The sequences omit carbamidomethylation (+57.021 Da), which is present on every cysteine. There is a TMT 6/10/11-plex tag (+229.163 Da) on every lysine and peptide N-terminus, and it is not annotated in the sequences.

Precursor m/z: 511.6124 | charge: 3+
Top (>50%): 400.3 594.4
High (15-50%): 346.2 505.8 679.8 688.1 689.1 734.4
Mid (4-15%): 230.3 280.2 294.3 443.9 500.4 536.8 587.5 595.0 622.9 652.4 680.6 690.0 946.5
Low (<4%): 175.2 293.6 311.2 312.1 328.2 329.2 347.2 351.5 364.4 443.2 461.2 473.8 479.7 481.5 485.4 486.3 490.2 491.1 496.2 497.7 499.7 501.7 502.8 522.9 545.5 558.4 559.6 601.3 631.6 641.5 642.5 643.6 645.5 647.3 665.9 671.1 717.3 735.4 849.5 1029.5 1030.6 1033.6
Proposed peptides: {"KPDSWDGNR": 0.99}
PTMs: only the fixed ones; Calculated monoisotopic mass: 1531.8149 Da; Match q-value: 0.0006; Organism: Homo sapiens; Residues the ladder does not order: P2-D3
Fragment annotation: {"b6 2+": 594.4, "b3 2+": 400.3, "y3": 346.2, "y6": 734.4, "p-H2O 3+": 505.8, "b8 2+": 679.8, "b1 2+": 294.3, "y8": 946.5, "b7 2+": 622.9, "b1": 587.5, "b4 2+": 443.9, "b5 2+": 536.8, "y8 2+": 473.8, "y1": 175.2, "y6 isotope": 735.4, "y3-NH3": 329.2, "y5": 647.3}

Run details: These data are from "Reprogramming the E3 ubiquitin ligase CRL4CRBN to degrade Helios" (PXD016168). This sample is of Homo sapiens origin. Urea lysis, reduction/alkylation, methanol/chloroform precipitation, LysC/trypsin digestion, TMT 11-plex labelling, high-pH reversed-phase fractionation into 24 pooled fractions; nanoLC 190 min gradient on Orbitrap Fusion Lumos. The sample: run type: fraction series; strain: Jurkat; material: cells; health: T-cell acute lymphoblastic leukemia cell line; time: 4 hours; tmt channels: vehicle (DMSO) x3, ALV1 1 µM, ALV2 1 µM; fraction: 12. Digest: trypsin. Note that the data were acquired on Orbitrap Fusion Lumos with CID fragmentation. The fragment scans are low resolution (about ±0.5 m/z).